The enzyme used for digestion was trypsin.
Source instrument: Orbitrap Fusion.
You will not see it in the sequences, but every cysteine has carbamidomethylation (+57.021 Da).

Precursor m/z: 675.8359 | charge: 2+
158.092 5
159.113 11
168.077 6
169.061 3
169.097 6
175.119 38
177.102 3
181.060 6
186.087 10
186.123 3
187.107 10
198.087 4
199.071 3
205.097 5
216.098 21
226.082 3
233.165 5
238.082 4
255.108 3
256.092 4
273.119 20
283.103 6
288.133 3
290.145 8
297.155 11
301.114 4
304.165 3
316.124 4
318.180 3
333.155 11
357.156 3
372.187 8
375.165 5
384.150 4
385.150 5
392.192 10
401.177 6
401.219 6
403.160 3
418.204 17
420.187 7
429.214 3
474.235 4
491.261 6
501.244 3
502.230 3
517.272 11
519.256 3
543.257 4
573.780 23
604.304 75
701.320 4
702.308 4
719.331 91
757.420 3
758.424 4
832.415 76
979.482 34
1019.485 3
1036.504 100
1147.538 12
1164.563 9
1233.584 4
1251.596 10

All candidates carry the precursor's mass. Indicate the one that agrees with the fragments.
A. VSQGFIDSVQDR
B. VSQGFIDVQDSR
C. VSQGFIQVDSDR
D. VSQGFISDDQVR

A, which is VSQGFIDSVQDR.

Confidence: almost certain, 99%
Annotated peaks: 158.092 is y1-17, 159.113 is a2, 169.097 is b2-18, 175.119 is y1, 177.102 is int GF-28, 186.087 is int QG, 187.107 is b2, 198.087 is int SQ-18, 205.097 is int GF, 216.098 is int SQ, 273.119 is y2-17, 290.145 is y2, 297.155 is b3-18, 318.180 is int GFI, 333.155 is int QGF, 372.187 is b4, 401.177 is y3-17, 418.204 is y3, 420.187 is int SQGF, 491.261 is a5, 501.244 is b5-18, 502.230 is b5-17, 517.272 is y4, 519.256 is b5, 573.780 is y10-18(2+), 604.304 is y5, 701.320 is y6-18, 702.308 is y6-17, 719.331 is y6, 832.415 is y7, 979.482 is y8, 1019.485 is y9-17, 1036.504 is y9, 1147.538 is y10-17, 1164.563 is y10, 1233.584 is y11-18, 1251.596 is y11